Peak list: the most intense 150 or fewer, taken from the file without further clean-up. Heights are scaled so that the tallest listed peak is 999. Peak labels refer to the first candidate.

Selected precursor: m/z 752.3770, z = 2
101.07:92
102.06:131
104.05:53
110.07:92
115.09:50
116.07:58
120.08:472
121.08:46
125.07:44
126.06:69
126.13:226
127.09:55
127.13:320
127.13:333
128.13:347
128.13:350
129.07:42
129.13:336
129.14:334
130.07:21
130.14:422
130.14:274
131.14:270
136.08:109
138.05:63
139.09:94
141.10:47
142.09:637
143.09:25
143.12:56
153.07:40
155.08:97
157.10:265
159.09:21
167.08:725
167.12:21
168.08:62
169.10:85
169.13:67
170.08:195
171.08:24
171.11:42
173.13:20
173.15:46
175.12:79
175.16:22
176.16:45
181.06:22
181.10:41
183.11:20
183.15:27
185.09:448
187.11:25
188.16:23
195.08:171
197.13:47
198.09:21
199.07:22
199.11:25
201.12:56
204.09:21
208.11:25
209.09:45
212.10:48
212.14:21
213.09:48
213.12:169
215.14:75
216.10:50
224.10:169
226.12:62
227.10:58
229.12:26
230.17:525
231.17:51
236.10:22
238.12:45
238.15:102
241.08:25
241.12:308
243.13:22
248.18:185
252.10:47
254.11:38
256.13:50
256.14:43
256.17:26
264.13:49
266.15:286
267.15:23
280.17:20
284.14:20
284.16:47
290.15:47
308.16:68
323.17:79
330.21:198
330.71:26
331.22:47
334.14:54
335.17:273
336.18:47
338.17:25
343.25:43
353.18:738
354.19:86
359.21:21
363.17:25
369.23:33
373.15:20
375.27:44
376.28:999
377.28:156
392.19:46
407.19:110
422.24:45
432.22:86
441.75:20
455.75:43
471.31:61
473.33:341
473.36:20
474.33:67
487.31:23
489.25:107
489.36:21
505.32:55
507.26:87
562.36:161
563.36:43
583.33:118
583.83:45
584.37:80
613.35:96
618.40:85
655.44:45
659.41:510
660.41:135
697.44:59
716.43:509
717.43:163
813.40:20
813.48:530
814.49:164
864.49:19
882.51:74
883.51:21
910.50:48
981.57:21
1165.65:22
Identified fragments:
y1 376.28
y2 473.33
y3 659.41
y4 716.43
y5 813.48
b1 343.25
y6-H3PO4 882.51
y6-H3PO4 2+ 441.75
imm. W 159.09
tag ion 230.17
reporter ion 126.13
reporter ion 127.13
reporter ion 127.13
reporter ion 128.13
reporter ion 128.13
reporter ion 129.13
reporter ion 129.14
reporter ion 130.14
reporter ion 130.14
reporter ion 131.14
tag ion isotope 231.17
y1 isotope 377.28
y2 isotope 474.33
y3 isotope 660.41
y4 isotope 717.43
y5 isotope 814.49
y6-H3PO4 isotope 883.51
Possible peptides:
- (+229.16)-IT(+79.97)S(+79.97)PGWPK(+229.16) (very strong, 99%)
Mods: a TMT 6/10/11-plex tag on the N-terminus, phosphorylation on T2, phosphorylation on S3 and a TMT 6/10/11-plex tag on K8
Error: +3.5 ppm
Matched intensity: 42%

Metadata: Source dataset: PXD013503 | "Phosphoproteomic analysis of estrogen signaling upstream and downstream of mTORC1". The biological material was derived from Homo sapiens. Conditions of this sample: strain: MCF-7; material: cells; mixed conditions: estrogen; estrogen plus rapamycin. Which instrument? Q Exactive.